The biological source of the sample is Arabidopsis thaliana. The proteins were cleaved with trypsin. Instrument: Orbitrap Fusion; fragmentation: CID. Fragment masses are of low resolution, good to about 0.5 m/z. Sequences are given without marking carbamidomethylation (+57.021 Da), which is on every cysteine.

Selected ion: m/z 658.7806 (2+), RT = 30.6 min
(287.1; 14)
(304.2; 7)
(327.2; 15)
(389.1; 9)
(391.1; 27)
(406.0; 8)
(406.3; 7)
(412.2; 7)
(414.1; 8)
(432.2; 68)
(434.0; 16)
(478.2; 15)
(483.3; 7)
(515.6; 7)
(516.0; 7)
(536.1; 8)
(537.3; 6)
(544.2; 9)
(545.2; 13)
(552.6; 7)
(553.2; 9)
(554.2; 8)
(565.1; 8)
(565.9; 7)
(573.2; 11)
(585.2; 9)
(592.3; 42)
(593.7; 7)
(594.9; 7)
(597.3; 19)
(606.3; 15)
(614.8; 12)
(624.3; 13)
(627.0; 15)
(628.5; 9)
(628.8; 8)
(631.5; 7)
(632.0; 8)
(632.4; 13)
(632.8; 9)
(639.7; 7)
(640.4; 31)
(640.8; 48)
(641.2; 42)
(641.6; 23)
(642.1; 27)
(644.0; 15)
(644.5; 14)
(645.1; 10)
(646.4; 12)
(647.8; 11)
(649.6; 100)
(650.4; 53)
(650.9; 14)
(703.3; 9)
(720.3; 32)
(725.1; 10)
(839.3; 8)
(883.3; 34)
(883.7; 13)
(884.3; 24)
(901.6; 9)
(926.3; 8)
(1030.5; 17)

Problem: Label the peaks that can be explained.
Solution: 304.2: y2; 391.1: y3; 478.2: y4; 592.3: y5; 720.3: y6; 883.3: y7; 1030.5: y8; 515.6: y8++; 573.2: y9++; 287.1: b3; 597.3: b5; 725.1: b6; 839.3: b7; 926.3: b8; 703.3: y6-NH3; 649.6: precursor-H2O++

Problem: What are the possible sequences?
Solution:
- GNDFYQNSSER (99%)

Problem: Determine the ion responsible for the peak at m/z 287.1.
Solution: It is b3 at m/z 287.1: the first 3 residues (GND), charge 1+.

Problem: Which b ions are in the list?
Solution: b3, b5, b6, b7 and b8.

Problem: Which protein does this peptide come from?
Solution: RNA binding (RRM/RBD/RNP motifs) family protein (At2g28540, A0A178VWU0), residues 714 to 724 (other genes whose proteins hold it: 1).